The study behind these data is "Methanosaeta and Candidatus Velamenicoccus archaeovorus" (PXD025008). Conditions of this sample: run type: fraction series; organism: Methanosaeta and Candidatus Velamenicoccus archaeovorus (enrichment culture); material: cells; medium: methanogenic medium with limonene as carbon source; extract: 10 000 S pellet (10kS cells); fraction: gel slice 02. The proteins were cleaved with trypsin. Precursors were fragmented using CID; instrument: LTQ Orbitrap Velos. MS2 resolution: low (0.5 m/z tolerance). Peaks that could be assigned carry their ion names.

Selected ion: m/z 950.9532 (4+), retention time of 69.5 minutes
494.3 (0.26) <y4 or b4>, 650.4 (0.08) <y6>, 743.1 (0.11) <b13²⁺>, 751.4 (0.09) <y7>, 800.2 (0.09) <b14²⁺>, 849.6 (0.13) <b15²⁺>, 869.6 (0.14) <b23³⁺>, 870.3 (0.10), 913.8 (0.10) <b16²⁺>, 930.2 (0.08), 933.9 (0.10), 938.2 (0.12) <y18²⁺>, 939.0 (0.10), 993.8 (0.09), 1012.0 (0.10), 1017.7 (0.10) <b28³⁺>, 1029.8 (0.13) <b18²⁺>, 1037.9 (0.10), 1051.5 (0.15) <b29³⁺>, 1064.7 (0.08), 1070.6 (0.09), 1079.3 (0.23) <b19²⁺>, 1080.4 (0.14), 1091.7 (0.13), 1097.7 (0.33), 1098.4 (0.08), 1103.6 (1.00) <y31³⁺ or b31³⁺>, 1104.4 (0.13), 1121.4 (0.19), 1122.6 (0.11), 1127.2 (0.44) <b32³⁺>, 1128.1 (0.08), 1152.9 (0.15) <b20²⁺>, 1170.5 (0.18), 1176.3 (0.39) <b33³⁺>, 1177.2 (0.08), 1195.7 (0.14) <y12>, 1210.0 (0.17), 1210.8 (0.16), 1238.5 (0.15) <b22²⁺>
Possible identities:
- NIEHIPHEWGTAVNVQTMVFGNMGNDSATGVAFTR - 0.99
Modified residues: none; Chemical formula: C165H250N48O52S2; Theoretical neutral mass: 3799.7835 Da; Mass error: +0.0 ppm; Matched intensity: 60%; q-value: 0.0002